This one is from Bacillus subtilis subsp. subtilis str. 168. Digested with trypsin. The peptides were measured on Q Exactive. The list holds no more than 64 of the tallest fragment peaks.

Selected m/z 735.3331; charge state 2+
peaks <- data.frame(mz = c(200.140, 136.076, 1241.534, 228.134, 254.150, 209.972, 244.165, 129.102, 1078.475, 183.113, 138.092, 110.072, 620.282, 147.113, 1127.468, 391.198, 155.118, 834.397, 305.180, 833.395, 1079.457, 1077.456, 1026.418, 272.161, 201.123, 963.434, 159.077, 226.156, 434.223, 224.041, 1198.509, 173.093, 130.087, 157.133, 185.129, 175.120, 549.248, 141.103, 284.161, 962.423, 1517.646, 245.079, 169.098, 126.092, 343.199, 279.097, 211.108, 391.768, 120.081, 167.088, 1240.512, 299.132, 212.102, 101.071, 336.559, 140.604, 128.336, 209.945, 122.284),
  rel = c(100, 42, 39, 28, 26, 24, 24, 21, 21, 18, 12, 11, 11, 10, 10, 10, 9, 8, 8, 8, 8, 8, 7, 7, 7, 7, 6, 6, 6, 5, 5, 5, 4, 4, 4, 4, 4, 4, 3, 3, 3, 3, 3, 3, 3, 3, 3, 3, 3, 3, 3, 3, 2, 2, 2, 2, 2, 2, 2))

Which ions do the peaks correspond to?
- imm F, 120.081
- y(1)-H2O, 129.102
- y(1)-NH3, 130.087
- y(1), 147.113
- b(2), 159.077
- y(2)-H2O, 226.156
- y(2), 244.165
- b(3)-H2O, 254.150
- b(3), 272.161
- b(4), 343.199
- y(9)-CH4SO, 962.423
- y(9), 1026.418
- y(10), 1127.468
- y(11), 1198.509

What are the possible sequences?
GTIATGDSFM[Oxidation]NDPK
Probability correct: 0.99

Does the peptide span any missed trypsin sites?
Missed sites: 0.

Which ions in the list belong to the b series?
b2, b3 and b4.

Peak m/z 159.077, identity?
The ion b(2) accounts for m/z 159.077: the first 2 residues (GT), charge 1+.